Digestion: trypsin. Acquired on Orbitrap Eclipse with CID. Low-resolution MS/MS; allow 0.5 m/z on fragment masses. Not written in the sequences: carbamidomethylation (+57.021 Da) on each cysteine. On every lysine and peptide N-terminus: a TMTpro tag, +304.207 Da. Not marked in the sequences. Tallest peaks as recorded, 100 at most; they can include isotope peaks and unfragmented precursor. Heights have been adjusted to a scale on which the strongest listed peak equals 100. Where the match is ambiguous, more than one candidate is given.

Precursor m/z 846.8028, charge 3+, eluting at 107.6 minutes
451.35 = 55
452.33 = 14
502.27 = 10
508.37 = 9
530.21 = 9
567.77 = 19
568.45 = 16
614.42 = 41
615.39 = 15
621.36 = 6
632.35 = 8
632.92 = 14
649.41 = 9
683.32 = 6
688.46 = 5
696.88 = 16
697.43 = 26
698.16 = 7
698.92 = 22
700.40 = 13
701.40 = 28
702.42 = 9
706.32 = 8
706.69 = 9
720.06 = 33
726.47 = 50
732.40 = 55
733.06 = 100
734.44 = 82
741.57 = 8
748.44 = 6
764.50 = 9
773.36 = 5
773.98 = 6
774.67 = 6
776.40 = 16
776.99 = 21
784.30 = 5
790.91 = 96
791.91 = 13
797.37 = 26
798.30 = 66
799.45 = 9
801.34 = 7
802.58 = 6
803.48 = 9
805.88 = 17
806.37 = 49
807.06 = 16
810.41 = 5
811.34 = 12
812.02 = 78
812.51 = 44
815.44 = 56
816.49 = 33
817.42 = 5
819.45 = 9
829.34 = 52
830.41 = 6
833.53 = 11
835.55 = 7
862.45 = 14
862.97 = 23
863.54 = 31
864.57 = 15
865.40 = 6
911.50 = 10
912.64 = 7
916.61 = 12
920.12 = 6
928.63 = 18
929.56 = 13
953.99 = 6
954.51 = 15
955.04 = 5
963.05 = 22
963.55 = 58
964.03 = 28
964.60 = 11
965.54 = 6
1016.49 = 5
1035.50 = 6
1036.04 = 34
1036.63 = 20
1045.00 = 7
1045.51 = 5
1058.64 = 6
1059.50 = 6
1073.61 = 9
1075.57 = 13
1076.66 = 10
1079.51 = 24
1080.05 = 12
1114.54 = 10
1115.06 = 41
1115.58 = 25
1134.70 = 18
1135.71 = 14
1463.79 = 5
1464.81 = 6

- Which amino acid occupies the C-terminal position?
  Lysine [K].

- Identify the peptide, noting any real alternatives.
  ATSSLVTGIEEAFINSYK, very strong

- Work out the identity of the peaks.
  451.35 -> y1, 452.33 -> y1 M+1, 567.77 -> b9 2+, 614.42 -> y2, 615.39 -> y2 M+1, 632.35 -> b10 2+, 696.88 -> b11 2+, 701.40 -> y3, 702.42 -> y3 M+1, 732.40 -> b12 2+, 764.50 -> b5, 806.37 -> b13 2+, 815.44 -> y4, 816.49 -> y4 M+1, 835.55 -> a6, 862.97 -> b14 2+, 863.54 -> b6, 864.57 -> b6 M+1, 911.50 -> y5-NH3, 912.64 -> y5-NH3 M+1, 928.63 -> y5, 929.56 -> y5 M+1, 953.99 -> b16-H2O 2+, 963.05 -> b16 2+, 1058.64 -> y6-NH3, 1075.57 -> y6, 1076.66 -> y6 M+1, 1134.70 -> b9, 1135.71 -> b9 M+1, 1463.79 -> b12, 1464.81 -> b12 M+1

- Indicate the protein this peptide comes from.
  Geranyl diphosphate 2-C-methyltransferase (KY5_0685, A0A291Q2F3), residues 266 to 283.